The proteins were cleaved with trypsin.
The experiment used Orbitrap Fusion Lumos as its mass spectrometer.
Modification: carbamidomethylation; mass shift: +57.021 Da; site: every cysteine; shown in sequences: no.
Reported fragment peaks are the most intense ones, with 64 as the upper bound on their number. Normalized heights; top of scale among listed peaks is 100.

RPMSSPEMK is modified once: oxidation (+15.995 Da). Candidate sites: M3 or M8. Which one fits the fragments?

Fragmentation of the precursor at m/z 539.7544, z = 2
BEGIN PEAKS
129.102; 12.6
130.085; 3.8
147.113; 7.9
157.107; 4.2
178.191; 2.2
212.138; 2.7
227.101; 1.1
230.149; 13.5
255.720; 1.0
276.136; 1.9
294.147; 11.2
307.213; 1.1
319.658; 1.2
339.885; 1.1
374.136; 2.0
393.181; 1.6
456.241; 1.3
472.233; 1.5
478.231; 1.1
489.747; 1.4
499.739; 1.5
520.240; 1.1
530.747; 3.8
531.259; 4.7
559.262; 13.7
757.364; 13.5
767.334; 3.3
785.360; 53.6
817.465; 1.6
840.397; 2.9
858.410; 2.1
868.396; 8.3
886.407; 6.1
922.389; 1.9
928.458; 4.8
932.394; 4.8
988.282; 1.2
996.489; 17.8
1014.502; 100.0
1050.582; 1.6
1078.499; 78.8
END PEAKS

The site turns out to be M8: RPMSSPEM[Oxidation]K. M8 accounts for y(2) at 294.147, b(5) at 559.262 and b(7) at 785.360, which M3 cannot do.

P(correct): 0.99
Labelled peaks: 129.102 = y(1)-18; 130.085 = y(1)-17; 147.113 = y(1); 230.149 = y(2)-64; 276.136 = y(2)-18; 294.147 = y(2); 319.658 = b(6)-18^2; 374.136 = int PEM[Oxidation]; 393.181 = b(7)^2; 456.241 = y(4)-64; 472.233 = b(4); 520.240 = y(4); 530.747 = precursor-18^2; 559.262 = b(5); 757.364 = a(7); 785.360 = b(7); 868.396 = b(8)-64; 922.389 = y(8); 932.394 = b(8); 1078.499 = precursor